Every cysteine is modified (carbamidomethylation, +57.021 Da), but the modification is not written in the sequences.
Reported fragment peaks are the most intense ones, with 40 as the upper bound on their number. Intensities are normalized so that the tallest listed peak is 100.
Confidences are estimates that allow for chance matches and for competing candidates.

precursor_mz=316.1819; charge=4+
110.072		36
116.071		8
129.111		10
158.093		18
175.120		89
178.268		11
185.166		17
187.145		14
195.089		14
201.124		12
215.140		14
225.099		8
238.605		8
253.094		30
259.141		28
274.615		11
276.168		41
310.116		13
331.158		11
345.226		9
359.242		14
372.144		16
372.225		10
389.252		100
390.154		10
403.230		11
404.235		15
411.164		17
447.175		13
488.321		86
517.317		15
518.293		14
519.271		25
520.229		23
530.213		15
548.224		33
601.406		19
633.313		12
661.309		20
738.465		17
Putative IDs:
#1 LTGHDHIVLTR [0.99]
Modified residues: none; Source protein: Probable N-methylhydantoinase (ATP-hydrolyzing)/5-oxoprolinase protein (RHE_PE00300, Q2K0U1); Position in protein: 665-675; Neutral mass: 1260.698 Da
Fragment matches:
immonium H	110.072
y1-NH3	158.093
y1	175.120
a2	187.145
int GH	195.089
b2	215.140
int HD-CO	225.099
int HD	253.094
y2-NH3	259.141
y2	276.168
int GHD	310.116
b6++	331.158
y3-NH3	372.225
y3	389.252
int HDH	390.154
int TGHD	411.164
int GHDH	447.175
y4	488.321
y5	601.406
a6	633.313
b6	661.309
y6	738.465

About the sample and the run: The origin of the sample is Rhizobium etli CFN 42. Sample conditions: strain: CFN42; material: bacteroids from root nodules; setting: symbiosis with Phaseolus vulgaris; time: 18 days post-inoculation. Proteins were digested with trypsin. Instrument = LTQ; fragmentation = HCD.